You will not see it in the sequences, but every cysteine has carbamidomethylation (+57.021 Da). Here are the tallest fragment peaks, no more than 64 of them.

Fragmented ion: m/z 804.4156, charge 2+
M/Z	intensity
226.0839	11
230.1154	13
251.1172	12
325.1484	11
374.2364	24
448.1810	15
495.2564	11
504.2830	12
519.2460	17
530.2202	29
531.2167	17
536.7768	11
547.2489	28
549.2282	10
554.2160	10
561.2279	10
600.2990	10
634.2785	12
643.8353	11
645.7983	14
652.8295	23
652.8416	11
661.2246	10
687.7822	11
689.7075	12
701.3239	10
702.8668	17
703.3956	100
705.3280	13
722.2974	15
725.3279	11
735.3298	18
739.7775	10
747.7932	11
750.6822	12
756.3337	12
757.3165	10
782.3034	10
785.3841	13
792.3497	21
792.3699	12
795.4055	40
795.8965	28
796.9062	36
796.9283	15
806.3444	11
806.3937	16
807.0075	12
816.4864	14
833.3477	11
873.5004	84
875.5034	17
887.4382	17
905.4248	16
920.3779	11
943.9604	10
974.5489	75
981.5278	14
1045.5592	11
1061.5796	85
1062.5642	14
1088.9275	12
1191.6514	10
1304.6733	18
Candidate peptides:
1. FGVNESTGLSLEQVK (99%)
Chemical formula: C70H114N18O25
Theoretical neutral mass: 1606.8203 Da
Error: -2.2 ppm
Matched intensity: 50%
Backbone bonds with an ion: 7 of 14
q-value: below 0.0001
Protein: Sarcoplasmic/endoplasmic reticulum calcium ATPase 2 (ATP2A2, P16615)
Protein positions: 16-30
Residues whose order the peaks leave open: F1-V3, N4-E5, S10-E12, Q13-K15
Annotation: y3 +QVK (374.24), y6 +SLE (703.40), y7 +L (816.49), y8 +G (873.50), y9 +T (974.55), y10 +S (1061.58), y12 +NE (1304.67), y12 2+ (652.84), b5 (547.25), b6 +S (634.28), b7 +T (735.33), b8 +G (792.35), b9 +L (905.42), y12-H2O 2+ (643.84), b5-NH3 (530.22), p-H2O 2+ (795.41), p-NH3 2+ (795.90)

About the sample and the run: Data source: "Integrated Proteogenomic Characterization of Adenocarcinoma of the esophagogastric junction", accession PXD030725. Species of origin: Homo sapiens. The sample: material: esophagogastric junction tissue. The proteins underwent trypsin digestion. Recorded on autoflex.